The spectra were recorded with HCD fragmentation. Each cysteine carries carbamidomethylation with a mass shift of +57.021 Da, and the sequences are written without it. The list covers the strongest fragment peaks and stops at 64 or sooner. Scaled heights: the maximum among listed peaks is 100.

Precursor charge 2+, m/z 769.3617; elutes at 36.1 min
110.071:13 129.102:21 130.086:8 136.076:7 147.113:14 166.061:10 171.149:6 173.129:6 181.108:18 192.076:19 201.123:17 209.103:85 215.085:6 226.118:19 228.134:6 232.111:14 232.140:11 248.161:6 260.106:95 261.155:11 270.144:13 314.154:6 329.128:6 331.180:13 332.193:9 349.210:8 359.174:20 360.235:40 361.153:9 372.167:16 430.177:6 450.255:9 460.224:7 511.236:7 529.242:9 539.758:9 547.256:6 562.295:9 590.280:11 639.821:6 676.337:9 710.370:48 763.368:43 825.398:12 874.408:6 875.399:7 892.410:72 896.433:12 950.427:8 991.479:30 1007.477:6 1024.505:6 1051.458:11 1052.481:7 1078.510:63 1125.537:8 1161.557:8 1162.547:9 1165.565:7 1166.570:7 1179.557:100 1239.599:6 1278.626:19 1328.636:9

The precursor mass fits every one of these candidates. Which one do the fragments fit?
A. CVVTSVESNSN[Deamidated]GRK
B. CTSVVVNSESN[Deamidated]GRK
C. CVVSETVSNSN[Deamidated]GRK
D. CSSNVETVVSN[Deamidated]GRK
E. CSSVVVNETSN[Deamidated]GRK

Candidate A.

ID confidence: probable, 90%
Fragment matches:
| m/z | ion |
|---|---|
| 1179.557 | y11 |
| 260.106 | b2 |
| 892.410 | y8 |
| 1078.510 | y10 |
| 763.368 | y7 |
| 360.235 | y3 |
| 991.479 | y9 |
| 129.102 | y1-H2O |
| 359.174 | b3 |
| 1278.626 | y12 |
| 201.123 | internal-VT |
| 232.111 | a2 |
| 147.113 | y1 |
| 331.180 | a3 |
| 590.280 | y11^2 |
| 676.337 | y6 |
| 529.242 | b5-H2O |
| 562.295 | y5 |
| 539.758 | y10^2 |
| 130.086 | y1-NH3 |
| 1161.557 | y11-H2O |
| 460.224 | b4 |
| 547.256 | b5 |
| 639.821 | y12^2 |
| 173.129 | internal-VT-CO |